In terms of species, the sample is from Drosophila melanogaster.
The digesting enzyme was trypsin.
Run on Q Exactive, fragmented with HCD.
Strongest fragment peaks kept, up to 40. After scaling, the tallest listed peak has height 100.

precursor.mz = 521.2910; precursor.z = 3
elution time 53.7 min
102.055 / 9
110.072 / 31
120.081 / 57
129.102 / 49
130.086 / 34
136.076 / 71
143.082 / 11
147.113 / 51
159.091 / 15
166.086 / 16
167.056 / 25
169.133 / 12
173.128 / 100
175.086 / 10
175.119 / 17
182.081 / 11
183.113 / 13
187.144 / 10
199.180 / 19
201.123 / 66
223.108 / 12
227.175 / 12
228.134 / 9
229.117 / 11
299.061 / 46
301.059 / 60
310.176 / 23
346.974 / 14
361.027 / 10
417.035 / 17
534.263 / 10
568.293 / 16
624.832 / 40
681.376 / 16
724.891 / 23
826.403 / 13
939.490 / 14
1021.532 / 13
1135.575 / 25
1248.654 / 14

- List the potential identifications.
  LSILNSERPELYK (confident, 99%)

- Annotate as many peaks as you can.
  173.128 [a2]; 136.076 [immonium Y]; 201.123 [b2]; 147.113 [y1]; 129.102 [y1-H2O]; 624.832 [y10²⁺]; 130.086 [y1-NH3]; 1135.575 [y9]; 724.891 [y12²⁺]; 310.176 [y2]; 199.180 [internal-IL-CO]; 681.376 [y11²⁺]; 568.293 [y9²⁺]; 1248.654 [y10]; 183.113 [b2-H2O]; 1021.532 [y8]; 227.175 [internal-IL]; 228.134 [internal-LN]; 102.055 [immonium E]

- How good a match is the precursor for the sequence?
  The calculated m/z is 521.2910, so the error is 0.0 ppm.

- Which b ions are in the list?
  b2.

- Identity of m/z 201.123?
  m/z: 201.123 | Ion: b2 | Description: the first 2 residues (LS), charge 1+